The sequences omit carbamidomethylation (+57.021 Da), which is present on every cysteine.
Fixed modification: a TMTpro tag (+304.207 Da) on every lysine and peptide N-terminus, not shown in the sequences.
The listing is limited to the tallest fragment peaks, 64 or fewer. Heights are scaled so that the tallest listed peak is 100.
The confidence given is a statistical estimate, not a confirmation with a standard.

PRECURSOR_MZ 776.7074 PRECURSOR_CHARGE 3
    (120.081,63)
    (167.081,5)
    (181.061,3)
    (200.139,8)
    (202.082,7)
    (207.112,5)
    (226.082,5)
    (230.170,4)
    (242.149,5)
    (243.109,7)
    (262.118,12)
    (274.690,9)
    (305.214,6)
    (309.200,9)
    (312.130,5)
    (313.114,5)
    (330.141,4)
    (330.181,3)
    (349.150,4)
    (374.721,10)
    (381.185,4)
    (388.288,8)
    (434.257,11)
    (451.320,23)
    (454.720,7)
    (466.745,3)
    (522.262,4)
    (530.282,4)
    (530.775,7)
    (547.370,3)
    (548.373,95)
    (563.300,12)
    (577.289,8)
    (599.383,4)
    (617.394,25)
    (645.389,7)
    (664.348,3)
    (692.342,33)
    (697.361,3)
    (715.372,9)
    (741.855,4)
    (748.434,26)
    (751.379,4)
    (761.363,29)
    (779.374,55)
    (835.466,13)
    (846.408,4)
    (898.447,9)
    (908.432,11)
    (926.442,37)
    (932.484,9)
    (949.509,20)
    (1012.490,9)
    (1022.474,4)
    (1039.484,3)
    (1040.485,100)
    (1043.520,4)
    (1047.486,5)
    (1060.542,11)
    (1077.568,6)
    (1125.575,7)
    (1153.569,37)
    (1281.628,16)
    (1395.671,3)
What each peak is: 451.320 -> y1 +K | 548.373 -> y2 +P | 274.690 -> y2(2+) | 715.372 -> y3 +S[+79.9663] | 846.408 -> y4 +M | 1047.486 -> y6 +NS | 434.257 -> b1 +E | 563.300 -> b2 +E | 692.342 -> b3 +E | 779.374 -> b4 +S | 926.442 -> b5 +F | 1040.485 -> b6 +N | 1153.569 -> b7 +I | 1281.628 -> b8 +Q | 1395.671 -> b9 +N | 617.394 -> y3-98 | 697.361 -> y3-18 | 309.200 -> y3-98(2+) | 748.434 -> y4-98 | 374.721 -> y4-98(2+) | 835.466 -> y5-98 | 949.509 -> y6-98 | 1077.568 -> y7-98 | 761.363 -> b4-18 | 908.432 -> b5-18 | 1022.474 -> b6-18 | 664.348 -> a3 | 751.379 -> a4 | 898.447 -> a5 | 1012.490 -> a6 | 1125.575 -> a7 | 202.082 -> int NS | 242.149 -> int IQ | 243.109 -> int QN | 262.118 -> int FN | 312.130 -> int QNS-18 | 330.141 -> int QNS | 349.150 -> int SFN | 120.081 -> imm. F | 305.214 -> whole tag
Sequences that fit:
#1 EEESFNIQNSMS[+79.9663]PK | 99%
Modifications: phosphorylation on S12
Formula: C84[13C]14H157N20[15N]4O36PS
Explained intensity: 85%
Protein's organism: Homo sapiens
Order taken from the database: none

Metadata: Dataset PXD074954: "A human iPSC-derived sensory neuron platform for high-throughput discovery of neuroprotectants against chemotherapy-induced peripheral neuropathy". The sample is from Homo sapiens. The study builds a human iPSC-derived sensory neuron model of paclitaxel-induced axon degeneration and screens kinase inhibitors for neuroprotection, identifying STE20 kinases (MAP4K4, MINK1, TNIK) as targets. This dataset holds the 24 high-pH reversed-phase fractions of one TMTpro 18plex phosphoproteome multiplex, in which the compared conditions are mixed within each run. Recorded for this sample: run type: fraction series; extract: Fe-NTA phosphopeptide enrichment; fraction: 23. Proteins were cut into peptides with trypsin. The instrument in this experiment was Orbitrap Ascend; ions were fragmented by HCD.